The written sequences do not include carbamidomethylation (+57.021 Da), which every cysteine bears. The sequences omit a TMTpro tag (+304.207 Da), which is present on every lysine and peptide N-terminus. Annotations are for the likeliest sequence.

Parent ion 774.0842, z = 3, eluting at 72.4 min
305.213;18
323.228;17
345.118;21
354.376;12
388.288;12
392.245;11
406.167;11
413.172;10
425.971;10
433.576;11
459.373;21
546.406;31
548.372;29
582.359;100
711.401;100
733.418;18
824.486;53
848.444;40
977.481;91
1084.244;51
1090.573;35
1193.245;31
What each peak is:
| m/z | ion |
|---|---|
| 305.213 | cleaved tag |
| 392.245 | b1 |
| 582.359 | y2 |
| 711.401 | y3 |
| 733.418 | b5 |
| 824.486 | y4 |
| 848.444 | b6 |
| 977.481 | b7 |
| 1090.573 | b8 |
Best candidate: SLGGNDELSATFLEMK [0.99]
PTMs: only the fixed ones; Chemical formula: C89[13C]14H168N20[15N]4O33S; Precursor error: +1.3 ppm; Precursor neutral mass: 2319.231 Da; Stretches of unproven order: L2-N5, S9-F12, M15-K16

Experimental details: The sample material stems from Homo sapiens. Recorded for this sample: run type: fraction series; extract: whole proteome (no phospho-enrichment); tmt channels: vehicle (DMSO) or ALK inhibitor (AL1), monoculture or coculture with fibroblasts, 4 replicates each; fraction: 15. Enzyme used for proteolysis: trypsin. Measurements were performed with Q Exactive as the instrument.